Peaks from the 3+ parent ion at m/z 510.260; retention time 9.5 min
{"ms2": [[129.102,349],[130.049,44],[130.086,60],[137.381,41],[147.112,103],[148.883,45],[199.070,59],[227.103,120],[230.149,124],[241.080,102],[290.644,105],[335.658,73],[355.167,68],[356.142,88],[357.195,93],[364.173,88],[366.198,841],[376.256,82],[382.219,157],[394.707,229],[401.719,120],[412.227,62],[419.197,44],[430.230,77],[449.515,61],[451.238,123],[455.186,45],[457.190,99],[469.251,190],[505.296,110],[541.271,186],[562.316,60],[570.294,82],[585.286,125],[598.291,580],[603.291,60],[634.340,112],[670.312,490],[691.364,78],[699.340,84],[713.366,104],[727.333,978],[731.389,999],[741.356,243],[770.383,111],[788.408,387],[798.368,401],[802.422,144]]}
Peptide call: (cam)-RPASEEAPEETKK 70%
Observed mass: 1527.758 Da
Assigned peaks:
- y1-H2O, 129.10
- y1-NH3, 130.09
- y1, 147.11
- internal PE, 227.10
- internal TK, 230.15
- b5-H2O^2, 290.64
- b6-H2O^2, 355.17
- internal PEE, 356.14
- y6-H2O^2, 357.20
- b6^2, 364.17
- y6^2, 366.20
- y3, 376.26
- b3, 382.22
- y7^2, 401.72
- b4-H2O, 451.24
- internal PEET, 457.19
- b4, 469.25
- y4, 505.30
- a5, 570.29
- internal PEETK, 585.29
- b5, 598.29
- y5, 634.34
- a6, 699.34
- b6, 727.33
- y6, 731.39
- b7, 798.37
- y7, 802.42

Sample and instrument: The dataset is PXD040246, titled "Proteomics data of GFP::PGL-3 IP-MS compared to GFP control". Species: Caenorhabditis elegans. Cleaved with trypsin. Instrument used: Orbitrap Exploris 480. Fragmentation used: HCD.